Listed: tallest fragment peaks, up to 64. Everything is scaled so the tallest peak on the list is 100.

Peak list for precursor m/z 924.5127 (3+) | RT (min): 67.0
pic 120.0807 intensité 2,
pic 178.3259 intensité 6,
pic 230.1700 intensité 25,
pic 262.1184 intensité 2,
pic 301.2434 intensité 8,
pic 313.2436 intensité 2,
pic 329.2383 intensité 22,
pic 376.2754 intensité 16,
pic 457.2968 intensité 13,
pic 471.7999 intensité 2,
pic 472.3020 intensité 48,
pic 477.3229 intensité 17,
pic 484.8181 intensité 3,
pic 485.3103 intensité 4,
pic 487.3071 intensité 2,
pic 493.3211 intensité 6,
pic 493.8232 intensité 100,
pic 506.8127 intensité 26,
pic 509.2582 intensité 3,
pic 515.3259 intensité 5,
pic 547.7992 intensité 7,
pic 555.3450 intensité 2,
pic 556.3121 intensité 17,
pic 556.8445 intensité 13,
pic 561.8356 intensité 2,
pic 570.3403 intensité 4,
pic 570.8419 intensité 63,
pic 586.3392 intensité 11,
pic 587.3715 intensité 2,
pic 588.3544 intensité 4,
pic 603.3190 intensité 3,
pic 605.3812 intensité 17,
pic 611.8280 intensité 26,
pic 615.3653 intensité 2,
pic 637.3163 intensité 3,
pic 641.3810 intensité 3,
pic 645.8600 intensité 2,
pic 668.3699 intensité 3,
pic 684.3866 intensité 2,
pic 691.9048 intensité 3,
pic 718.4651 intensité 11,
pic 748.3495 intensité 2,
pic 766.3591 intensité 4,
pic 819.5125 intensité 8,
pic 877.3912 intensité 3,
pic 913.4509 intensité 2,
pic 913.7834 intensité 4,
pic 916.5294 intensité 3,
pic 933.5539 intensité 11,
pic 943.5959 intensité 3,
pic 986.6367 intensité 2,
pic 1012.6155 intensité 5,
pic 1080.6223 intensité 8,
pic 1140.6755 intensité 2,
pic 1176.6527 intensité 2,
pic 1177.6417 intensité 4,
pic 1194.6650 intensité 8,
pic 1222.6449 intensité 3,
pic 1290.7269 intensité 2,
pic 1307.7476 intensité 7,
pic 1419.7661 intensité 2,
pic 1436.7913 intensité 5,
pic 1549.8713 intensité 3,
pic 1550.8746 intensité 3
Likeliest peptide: (tmt)-VQEK(tmt)C(triox)QLEINFNTLQTK(tmt)
Match confidence: fairly confident, 90%
Chemical formula: C112[13C]12H206N27[15N]3O38S; Theoretical neutral mass: 2770.5144 Da; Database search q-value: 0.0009; Stretches of unproven order: none
Annotation: 120.0807 imm(F), 230.1700 intact tag, 262.1184 internal NF, 301.2434 a1, 329.2383 b1, 376.2754 y1, 457.2968 b2, 472.3020 b4²⁺, 477.3229 y2, 487.3071 internal EK(tmt), 509.2582 internal K(tmt)C(triox), 547.7992 b5²⁺, 586.3392 b3, 587.3715 y3-H2O, 588.3544 y3-NH3, 603.3190 b6-NH3²⁺, 605.3812 y3, 611.8280 b6²⁺, 615.3653 internal QEK(tmt), 637.3163 internal K(tmt)C(triox)Q, 645.8600 y9-NH3²⁺, 668.3699 b7²⁺, 718.4651 y4, 766.3591 internal QEK(tmt)C(triox), 819.5125 y5, 916.5294 y6-NH3, 933.5539 y6, 943.5959 b4, 1080.6223 y7, 1176.6527 y8-H2O, 1177.6417 y8-NH3, 1194.6650 y8, 1222.6449 b6, 1290.7269 y9-NH3, 1307.7476 y9, 1419.7661 y10-NH3, 1436.7913 y10, 1549.8713 y11, 1550.8746 y11 M+1

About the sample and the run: Derived from Mus musculus. Sample details: strain: C57BL/6J; material: quadriceps muscle; extract: TiO2 phosphopeptide enrichment (acetyl-lysine flow-through); sex: male; mixed groups: young, aged, aged + Corylin, pooled reference. Protein digestion was performed with trypsin. Spectra were acquired on Orbitrap Fusion Lumos.